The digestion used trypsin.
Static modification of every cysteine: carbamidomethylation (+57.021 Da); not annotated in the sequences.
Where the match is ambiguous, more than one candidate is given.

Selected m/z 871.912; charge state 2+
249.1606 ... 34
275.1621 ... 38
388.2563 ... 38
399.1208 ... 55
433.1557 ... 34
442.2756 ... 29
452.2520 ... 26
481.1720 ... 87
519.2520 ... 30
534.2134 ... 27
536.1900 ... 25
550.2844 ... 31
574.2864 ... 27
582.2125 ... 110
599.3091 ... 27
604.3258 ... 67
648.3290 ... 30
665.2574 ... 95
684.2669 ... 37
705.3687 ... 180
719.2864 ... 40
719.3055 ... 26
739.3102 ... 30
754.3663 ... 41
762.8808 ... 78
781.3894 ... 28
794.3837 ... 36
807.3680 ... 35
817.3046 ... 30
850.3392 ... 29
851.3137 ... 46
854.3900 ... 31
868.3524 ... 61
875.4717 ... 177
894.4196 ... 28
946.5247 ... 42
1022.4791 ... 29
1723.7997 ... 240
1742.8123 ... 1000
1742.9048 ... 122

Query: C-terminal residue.
Lysine, written K.

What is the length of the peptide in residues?
The peptide has 17 residues.

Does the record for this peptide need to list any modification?
No reportable modification.

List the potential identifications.
MSFDTTNAGLTDTLAGK
Chance of being right: 0.99
Next best: none found

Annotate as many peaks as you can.
m/z 388.26: y(4)
m/z 481.17: b(4)
m/z 582.21: b(5)
m/z 604.33: y(6)
m/z 665.26: b(6)-H2O
m/z 705.37: y(7)
m/z 754.37: y(15)-NH3^2
m/z 762.88: y(15)^2
m/z 850.34: b(8)-H2O
m/z 851.31: b(8)-NH3
m/z 868.35: b(8)
m/z 875.47: y(9)
m/z 946.52: y(10)
m/z 1742.81: prec

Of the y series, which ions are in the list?
y4, y6, y7, y9, y10 and y15.

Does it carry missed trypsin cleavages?
The peptide contains none.

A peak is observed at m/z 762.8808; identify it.
The peak at m/z 762.8808 is y(15)^2: the last 15 residues (FDTTNAGLTDTLAGK), charge 2+.

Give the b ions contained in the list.
b4, b5 and b8.